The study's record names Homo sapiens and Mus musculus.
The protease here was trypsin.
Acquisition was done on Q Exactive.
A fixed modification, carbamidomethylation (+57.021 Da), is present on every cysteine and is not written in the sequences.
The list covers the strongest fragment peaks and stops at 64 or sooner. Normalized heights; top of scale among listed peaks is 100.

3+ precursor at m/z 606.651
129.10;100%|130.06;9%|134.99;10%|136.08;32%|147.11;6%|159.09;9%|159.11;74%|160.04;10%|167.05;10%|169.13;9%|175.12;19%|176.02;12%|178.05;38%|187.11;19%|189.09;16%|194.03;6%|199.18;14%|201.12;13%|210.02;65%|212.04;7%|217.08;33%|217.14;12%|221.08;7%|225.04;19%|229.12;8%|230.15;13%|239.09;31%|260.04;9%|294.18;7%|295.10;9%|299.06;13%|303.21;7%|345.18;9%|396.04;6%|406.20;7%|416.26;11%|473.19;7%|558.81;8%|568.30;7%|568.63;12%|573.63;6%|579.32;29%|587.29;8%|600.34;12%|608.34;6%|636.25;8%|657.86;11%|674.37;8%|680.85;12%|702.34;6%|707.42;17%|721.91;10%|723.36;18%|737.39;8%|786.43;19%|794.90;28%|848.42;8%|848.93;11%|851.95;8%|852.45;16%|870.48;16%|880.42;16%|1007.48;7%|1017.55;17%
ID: TKDIEDVFYKYGAIR (prob. 0.99)
Chemical formula: C84H128N20O25
Calculated mass: 1816.9359 Da
Intensity explained: 23%
Marked peaks:
| m/z | ion |
|---|---|
| 175.12 | y(1) +R |
| 416.26 | y(4) +GAI |
| 579.32 | y(5) +Y |
| 707.42 | y(6) +K |
| 870.48 | y(7) +Y |
| 1017.55 | y(8) +F |
| 558.81 | y(9)++ +V |
| 680.85 | y(11)++ +ED |
| 737.39 | y(12)++ +I |
| 794.90 | y(13)++ +D |
| 230.15 | b(2) +TK |
| 345.18 | b(3) +D |
| 702.34 | b(6) +IED |
| 473.19 | int(DIED) |
| 136.08 | immonium Y |